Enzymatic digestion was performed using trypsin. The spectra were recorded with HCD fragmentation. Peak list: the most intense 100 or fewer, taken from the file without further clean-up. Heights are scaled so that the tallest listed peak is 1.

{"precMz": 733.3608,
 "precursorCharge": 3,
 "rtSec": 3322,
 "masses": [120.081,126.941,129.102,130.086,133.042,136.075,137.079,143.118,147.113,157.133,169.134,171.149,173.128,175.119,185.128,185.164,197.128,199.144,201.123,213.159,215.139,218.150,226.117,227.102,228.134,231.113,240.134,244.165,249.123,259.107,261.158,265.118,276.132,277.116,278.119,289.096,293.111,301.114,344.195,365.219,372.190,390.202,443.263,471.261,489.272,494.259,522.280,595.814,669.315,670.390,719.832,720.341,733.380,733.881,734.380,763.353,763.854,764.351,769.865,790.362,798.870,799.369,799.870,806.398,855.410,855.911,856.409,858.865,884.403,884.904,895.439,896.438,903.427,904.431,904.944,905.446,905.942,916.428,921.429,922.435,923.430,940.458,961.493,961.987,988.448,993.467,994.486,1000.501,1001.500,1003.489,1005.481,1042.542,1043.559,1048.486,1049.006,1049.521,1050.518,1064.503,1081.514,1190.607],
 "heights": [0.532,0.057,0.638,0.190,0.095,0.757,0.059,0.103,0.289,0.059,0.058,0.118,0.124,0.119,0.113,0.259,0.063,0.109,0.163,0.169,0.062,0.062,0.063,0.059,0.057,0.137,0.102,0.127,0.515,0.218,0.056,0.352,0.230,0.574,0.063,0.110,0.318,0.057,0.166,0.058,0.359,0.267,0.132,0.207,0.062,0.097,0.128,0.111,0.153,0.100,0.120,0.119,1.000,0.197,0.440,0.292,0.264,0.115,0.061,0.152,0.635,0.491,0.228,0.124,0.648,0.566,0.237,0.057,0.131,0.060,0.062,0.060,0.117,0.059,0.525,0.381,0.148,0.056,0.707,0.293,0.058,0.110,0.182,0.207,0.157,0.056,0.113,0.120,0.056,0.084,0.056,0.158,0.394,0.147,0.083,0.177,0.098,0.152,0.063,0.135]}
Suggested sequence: EFIVLASTC(cam)QKPSQDEFAK (0.90)
Modifications: carbamidomethylation on C9 | Molecular formula: C97H152N24O32S | Intensity explained: 60% | Residues whose order the peaks leave open: E1-F2, C9-Q10, P12-D15
Peak assignments: 147.113 = y1; 218.150 = y2; 365.219 = y3; 494.259 = y4; 921.429 = y8; 1049.521 = y9; 669.315 = y11++; 719.832 = y12++; 763.353 = y13++; 798.870 = y14++; 855.410 = y15++; 904.944 = y16++; 961.493 = y17++; 277.116 = b2; 390.202 = b3; 489.272 = b4; 129.102 = y1-H2O; 130.086 = y1-NH3; 201.123 = y2-NH3; 903.427 = y8-H2O; 790.362 = y14-NH3++; 259.107 = b2-H2O; 372.190 = b3-H2O; 471.261 = b4-H2O; 1003.489 = b9-H2O; 249.123 = a2; 157.133 = int. LA-CO; 185.128 = int. LA; 185.164 = int. IV-CO; 213.159 = int. IV; 261.158 = int. FI; 289.096 = int. C(cam)Q; 120.081 = immonium F; 133.042 = immonium C(cam); 278.119 = b2 M+1; 763.854 = y13++ M+1; 764.351 = y13++ M+2; 799.369 = y14++ M+1; 799.870 = y14++ M+2; 855.911 = y15++ M+1; 856.409 = y15++ M+2; 904.431 = y8-H2O M+1; 905.446 = y16++ M+1; 905.942 = y16++ M+2; 922.435 = y8 M+1; 923.430 = y8 M+2; 961.987 = y17++ M+1; 1050.518 = y9 M+1